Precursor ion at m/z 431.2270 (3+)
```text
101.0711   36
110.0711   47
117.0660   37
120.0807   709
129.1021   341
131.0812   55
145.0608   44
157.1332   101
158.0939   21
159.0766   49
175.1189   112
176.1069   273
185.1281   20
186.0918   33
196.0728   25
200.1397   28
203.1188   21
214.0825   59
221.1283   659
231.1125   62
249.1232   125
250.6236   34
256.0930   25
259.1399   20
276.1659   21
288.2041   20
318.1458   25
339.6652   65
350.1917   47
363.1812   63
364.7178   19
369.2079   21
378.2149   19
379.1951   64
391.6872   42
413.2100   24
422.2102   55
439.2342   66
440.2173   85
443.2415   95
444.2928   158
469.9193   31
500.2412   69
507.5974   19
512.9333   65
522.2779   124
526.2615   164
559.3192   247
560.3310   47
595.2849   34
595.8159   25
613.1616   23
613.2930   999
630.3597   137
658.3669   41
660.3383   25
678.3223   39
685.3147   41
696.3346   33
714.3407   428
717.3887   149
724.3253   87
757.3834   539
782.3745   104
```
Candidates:
#1 TFSAKPQEVER [99%]
Mass error: +1.8 ppm; Bonds covered: 5 of 10; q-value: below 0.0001; Protein match: Large ribosomal subunit protein uL13 (rplM, B2URH4); Residues: 3-13; Organism: Akkermansia muciniphila; Measured neutral mass: 1290.659 Da; Order not shown by the fragments: S3-A4, P6-E10
Fragment matches:
101.0711 → imm Q
120.0807 → imm F
158.0939 → y1-17
175.1189 → y1
221.1283 → a2
231.1125 → b2-18
249.1232 → b2
259.1399 → b5-18^2+
318.1458 → b3-18
379.1951 → y6^2+
443.2415 → y7^2+
522.2779 → y9^2+
595.8159 → y10^2+
757.3834 → y6
Probable second peptide in the scan: ALEKRPFPPGQHGMR (4+, m/z 430.98): b2 185.1281, y3 363.1812, y4 500.2412, y6 685.3147, y7 782.3745

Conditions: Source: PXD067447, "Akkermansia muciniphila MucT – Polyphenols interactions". Source species: Akkermansia muciniphila ATCC BAA-835. Recorded for this sample: strain: MucT (ATCC BAA-835); material: cells; medium: basal medium; treatment: vehicle control; time: 21 h. The enzyme used for digestion was trypsin. Tandem mass spectra were obtained on Orbitrap Exploris 480 by means of HCD fragmentation.